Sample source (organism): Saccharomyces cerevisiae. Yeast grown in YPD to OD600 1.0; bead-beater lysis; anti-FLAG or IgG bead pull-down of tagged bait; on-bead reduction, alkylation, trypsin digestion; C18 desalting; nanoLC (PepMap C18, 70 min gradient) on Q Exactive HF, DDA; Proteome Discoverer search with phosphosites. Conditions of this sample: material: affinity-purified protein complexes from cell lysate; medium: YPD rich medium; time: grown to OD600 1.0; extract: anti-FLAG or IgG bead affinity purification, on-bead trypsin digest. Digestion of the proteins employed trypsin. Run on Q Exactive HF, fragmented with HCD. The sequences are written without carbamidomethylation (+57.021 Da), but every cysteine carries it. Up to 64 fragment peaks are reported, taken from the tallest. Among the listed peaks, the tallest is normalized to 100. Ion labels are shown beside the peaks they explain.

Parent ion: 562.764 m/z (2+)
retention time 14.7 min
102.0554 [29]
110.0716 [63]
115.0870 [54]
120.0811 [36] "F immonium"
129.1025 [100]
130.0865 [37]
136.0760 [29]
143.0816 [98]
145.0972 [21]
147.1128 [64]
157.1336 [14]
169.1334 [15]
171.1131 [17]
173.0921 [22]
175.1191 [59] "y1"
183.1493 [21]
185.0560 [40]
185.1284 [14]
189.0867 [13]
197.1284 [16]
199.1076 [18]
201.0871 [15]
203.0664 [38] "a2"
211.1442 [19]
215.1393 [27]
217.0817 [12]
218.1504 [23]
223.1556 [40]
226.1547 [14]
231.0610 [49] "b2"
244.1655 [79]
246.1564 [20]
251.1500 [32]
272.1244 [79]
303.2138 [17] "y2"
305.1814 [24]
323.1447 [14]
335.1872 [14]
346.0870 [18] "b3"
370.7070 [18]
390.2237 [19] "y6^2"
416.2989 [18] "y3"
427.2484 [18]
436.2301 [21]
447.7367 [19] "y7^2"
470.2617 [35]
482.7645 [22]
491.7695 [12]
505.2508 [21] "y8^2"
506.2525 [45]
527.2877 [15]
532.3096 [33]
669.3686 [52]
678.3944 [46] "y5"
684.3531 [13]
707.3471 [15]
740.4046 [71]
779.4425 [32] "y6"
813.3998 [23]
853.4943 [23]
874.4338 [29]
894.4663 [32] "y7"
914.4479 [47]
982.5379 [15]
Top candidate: DDDTDFLKR, 0.99
Formula: C47H73N13O19
Intensity explained: 20%
Backbone bonds with an ion: 7 of 8
From protein: Clathrin light chain (CLC1, P17891)
Residues whose order the peaks leave open: D5-F6